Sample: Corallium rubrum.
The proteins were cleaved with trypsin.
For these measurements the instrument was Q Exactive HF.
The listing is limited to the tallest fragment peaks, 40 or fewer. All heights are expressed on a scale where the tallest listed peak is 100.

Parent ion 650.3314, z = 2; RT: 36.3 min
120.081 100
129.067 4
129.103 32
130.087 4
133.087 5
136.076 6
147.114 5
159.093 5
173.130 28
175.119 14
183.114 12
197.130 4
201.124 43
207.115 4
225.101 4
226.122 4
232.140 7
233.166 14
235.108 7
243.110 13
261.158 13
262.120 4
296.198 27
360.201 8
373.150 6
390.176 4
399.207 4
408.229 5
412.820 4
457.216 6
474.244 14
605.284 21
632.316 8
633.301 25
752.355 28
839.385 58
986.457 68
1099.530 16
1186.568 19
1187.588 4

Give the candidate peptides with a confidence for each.
1. ISIFSFMNQGR [very high]

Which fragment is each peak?
120.08 is imm. F | 986.46 is y8 | 839.39 is y7 | 201.12 is b2 | 173.13 is a2 | 752.36 is y6 | 296.20 is b3-H2O | 605.28 is y5 | 1186.57 is y10 | 1099.53 is y9 | 474.24 is y4 | 233.17 is int. IF-CO | 175.12 is y1 | 243.11 is int. NQ | 261.16 is int. IF | 183.11 is b2-H2O | 360.20 is y3 | 232.14 is y2 | 235.11 is int. FS | 457.22 is y4-NH3 | 207.12 is int. FS-CO

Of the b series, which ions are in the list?
b2.

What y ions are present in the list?
y1, y2, y3, y4, y5, y6, y7, y8, y9 and y10.